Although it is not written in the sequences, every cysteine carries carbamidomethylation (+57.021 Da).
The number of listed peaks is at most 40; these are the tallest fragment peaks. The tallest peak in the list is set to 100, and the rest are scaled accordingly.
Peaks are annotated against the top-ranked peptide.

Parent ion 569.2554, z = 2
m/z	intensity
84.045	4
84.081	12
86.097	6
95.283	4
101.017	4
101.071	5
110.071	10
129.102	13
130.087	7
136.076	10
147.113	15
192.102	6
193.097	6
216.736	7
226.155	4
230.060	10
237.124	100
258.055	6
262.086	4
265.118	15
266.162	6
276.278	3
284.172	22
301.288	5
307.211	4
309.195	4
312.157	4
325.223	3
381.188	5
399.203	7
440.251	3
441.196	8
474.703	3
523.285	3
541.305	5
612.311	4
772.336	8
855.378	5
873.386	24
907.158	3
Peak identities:
- 147.113: y1 +K
- 284.172: y2 +H
- 399.203: y3 +D
- 612.311: y5 +NV
- 772.336: y6 +C
- 873.386: y7 +T
- 265.118: b2 +TY
- 129.102: y1-H2O
- 130.087: y1-NH3
- 266.162: y2-H2O
- 381.188: y3-H2O
- 855.378: y7-H2O
- 237.124: a2
- 262.086: int TC
- 84.081: Imm-K-NH3
- 110.071: Imm-H
- 136.076: Imm-Y
Proposed peptides: {"TYTCNVDHK": 0.99}
Modifications: only the fixed ones
Formula: C47H72N14O17S
Precursor mass error: +3.7 ppm
Explained intensity: 71%
Backbone bonds with an ion: 6 of 8
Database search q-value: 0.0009
Residues the ladder does not order: T1-Y2, N5-V6

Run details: Species of origin: Homo sapiens. Protease used: trypsin. The spectra were recorded with HCD fragmentation.